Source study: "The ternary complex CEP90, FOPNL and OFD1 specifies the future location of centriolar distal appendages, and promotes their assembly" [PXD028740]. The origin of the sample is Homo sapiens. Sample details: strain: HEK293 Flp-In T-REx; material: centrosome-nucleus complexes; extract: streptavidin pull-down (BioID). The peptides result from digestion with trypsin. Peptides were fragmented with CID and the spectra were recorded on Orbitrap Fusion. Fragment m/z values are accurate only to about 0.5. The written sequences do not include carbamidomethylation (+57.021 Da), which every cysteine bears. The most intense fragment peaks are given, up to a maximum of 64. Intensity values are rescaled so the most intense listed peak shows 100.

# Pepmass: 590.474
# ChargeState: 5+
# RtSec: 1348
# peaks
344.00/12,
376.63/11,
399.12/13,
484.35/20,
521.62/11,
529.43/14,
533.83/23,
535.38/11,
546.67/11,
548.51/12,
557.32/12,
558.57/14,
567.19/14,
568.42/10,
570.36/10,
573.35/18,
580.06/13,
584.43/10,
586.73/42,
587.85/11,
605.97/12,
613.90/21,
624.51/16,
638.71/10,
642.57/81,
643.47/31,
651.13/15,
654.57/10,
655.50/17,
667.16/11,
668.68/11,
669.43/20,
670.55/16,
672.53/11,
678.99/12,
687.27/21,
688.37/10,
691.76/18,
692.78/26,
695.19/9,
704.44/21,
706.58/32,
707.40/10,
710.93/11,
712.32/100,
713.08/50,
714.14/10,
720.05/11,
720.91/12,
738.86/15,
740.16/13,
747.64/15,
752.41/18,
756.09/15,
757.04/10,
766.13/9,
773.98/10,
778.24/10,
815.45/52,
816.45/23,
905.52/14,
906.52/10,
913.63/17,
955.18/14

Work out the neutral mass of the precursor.
In daltons, 2947.334, from (m/z − 1.00728) × 5.

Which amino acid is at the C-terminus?
R, arginine.

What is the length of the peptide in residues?
Residue count: 27.

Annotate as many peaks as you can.
* 557.32 = y5+
* 642.57 = y12++
* 756.09 = y14++
* 905.52 = y17++
* 955.18 = y18++
* 712.32 = y20+++
* 529.43 = b4+
* 687.27 = b6+
* 815.45 = b7+
* 720.05 = b13++
* 688.37 = b6+ 13C
* 816.45 = b7+ 13C

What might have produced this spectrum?
RQEDGTQPQVNGQQVGCVTDGHHASSR
Estimated confidence: high

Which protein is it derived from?
Ubiquitin carboxyl-terminal hydrolase 36 (USP36, Q9P275), residues 887 to 913.